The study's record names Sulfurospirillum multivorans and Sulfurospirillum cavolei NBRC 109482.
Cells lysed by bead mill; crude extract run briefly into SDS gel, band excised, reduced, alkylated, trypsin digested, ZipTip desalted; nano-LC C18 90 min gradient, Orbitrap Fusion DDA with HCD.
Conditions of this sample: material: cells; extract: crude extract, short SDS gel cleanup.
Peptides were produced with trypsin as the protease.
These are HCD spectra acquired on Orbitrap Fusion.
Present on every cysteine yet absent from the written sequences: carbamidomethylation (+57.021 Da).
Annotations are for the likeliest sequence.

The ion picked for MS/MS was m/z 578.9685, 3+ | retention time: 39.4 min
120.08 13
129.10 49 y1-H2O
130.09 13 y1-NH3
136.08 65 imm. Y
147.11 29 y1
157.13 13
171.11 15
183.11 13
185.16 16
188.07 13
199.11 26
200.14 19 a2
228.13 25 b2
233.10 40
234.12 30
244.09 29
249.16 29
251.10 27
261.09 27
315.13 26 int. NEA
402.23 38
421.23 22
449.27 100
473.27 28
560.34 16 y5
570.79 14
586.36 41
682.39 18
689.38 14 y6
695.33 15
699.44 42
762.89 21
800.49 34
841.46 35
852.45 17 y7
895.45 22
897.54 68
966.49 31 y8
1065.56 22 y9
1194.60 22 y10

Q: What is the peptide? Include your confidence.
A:
* INEAIEVNYEVEGKK | 99%

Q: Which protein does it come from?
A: ATP synthase subunit beta (atpD, A0AA86AK08, Sulfurospirillum multivorans), residues 24 to 38.

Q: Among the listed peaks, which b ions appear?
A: b2.